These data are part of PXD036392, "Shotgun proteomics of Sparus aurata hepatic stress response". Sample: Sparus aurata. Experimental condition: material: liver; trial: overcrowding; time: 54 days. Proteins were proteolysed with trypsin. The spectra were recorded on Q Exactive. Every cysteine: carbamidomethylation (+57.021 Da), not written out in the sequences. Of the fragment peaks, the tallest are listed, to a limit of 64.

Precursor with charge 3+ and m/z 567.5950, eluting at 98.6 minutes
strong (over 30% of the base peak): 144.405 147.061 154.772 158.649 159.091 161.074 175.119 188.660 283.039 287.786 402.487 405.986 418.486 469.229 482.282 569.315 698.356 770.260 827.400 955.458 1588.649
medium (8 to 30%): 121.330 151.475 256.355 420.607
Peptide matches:
1) GMEEWIQEESGHLR (90%)
Mods: none
Molecular formula: C72H109N21O25S
Calculated monoisotopic mass: 1699.7624 Da
Error: +0.4 ppm
Intensity explained: 49%
Measured neutral mass: 1699.763 Da
Marked peaks: immonium W (159.091), a2 (161.074), y1 (175.119), y8-H2O^2 (469.229), y4 (482.282), y5 (569.315), y6 (698.356), y7 (827.400), y8 (955.458)